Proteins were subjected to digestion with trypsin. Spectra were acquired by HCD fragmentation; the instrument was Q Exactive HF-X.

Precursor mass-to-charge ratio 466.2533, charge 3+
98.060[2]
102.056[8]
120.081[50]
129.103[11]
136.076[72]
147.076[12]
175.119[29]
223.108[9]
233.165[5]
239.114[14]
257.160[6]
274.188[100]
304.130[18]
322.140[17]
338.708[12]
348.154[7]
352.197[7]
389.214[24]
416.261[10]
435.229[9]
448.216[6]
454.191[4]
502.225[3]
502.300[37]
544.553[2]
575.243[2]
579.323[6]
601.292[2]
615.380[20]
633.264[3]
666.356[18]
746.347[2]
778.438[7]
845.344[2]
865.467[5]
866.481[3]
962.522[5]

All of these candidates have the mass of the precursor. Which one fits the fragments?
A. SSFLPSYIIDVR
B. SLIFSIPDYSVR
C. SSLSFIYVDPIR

Result: A, SSFLPSYIIDVR. Matched b and y ions: 10 for A, 2 for B and 1 for C.

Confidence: confident, 99%
Peak labels: y1 175.119, y2 274.188, y3 389.214, y4 502.300, y5 615.380, y6 778.438, y7 865.467, y8 962.522, b3 322.140, b4 435.229, y2-NH3 257.160, b3-H2O 304.130, b6-H2O 601.292, a2 147.076, PSY internal 348.154, imm. F 120.081, imm. Y 136.076